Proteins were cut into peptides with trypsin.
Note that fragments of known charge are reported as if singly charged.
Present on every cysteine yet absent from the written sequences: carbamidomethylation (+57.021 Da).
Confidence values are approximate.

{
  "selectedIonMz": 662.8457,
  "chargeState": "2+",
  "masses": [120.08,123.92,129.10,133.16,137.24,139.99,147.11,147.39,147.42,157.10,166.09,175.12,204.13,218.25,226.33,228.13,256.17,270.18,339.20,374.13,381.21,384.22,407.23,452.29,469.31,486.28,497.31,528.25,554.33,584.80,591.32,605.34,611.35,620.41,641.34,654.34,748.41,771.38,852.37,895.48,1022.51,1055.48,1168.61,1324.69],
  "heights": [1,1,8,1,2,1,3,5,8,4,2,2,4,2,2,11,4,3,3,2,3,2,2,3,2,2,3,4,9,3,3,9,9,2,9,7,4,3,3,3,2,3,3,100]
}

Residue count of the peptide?
Residue count: 12.

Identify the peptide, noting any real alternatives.
1. (carb)-ILCFHGPPGVGK | 0.90

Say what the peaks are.
immonium F (120.08), a1+ (129.10), y1+ (147.11), b1+ (157.10), y2+ (204.13), b2+ (270.18), y10++ (528.25), y6+ (554.33), y11++ (584.80), y7+ (611.35), precursor-NH3++ (654.34), y8+ (748.41), b6+ (771.38), y9+ (895.48), y11+ (1168.61), precursor+ (1324.69)

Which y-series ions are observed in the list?
y1, y2, y6, y7, y8, y9, y10 and y11.

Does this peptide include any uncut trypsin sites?
There are none.

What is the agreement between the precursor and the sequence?
The calculated value is m/z 662.8452, and the resulting error is +0.8 ppm.